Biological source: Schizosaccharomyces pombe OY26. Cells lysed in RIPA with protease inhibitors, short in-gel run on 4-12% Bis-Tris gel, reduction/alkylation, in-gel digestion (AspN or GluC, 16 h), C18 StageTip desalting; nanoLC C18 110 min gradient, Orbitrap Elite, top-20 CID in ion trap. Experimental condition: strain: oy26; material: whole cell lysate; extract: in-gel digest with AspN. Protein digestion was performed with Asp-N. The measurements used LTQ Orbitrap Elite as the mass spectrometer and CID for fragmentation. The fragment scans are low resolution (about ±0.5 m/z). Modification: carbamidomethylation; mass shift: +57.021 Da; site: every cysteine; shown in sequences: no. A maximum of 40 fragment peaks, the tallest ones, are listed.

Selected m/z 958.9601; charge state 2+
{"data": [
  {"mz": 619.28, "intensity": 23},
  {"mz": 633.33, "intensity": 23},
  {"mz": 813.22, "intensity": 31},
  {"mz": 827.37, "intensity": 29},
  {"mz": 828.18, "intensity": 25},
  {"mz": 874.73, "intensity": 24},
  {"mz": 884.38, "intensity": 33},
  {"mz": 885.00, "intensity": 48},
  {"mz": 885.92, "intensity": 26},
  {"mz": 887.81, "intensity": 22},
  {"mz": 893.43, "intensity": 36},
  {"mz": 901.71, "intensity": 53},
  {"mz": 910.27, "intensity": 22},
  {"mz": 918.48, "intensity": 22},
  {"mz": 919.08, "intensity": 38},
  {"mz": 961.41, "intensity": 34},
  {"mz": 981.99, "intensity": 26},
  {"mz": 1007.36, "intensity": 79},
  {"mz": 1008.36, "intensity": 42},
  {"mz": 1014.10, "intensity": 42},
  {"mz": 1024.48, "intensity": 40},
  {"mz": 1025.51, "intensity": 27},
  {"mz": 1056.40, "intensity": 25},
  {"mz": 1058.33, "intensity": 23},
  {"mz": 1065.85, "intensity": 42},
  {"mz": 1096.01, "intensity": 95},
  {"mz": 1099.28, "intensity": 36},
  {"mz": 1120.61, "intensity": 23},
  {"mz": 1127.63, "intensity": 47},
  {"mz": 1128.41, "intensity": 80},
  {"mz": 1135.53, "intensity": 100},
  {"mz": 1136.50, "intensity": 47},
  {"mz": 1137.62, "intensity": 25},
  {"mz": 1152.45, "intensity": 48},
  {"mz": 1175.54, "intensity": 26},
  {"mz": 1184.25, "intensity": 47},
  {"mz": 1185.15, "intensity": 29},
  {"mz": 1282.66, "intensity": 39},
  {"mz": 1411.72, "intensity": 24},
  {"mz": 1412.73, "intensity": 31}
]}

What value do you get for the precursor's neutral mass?
(m/z − 1.00728) × 2 = 1915.906 Da.

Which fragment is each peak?
b_10 at 1135.53, b_9 at 1007.36, y_15^2+ at 901.71, b_10 iso1 at 1136.50, b_9 iso1 at 1008.36, b_11 at 1282.66, b_14^2+ at 827.37, b_12 at 1411.72, y_9-17 at 1120.61, b_8-18 at 918.48, y_7 at 910.27

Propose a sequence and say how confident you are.
1) DFSETLSRAKFEEINM: firm, 99%

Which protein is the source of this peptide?
Endoplasmic reticulum chaperone BiP (bip1, P36604), residues 322 to 337.

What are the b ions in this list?
b9, b10, b11, b12 and b14.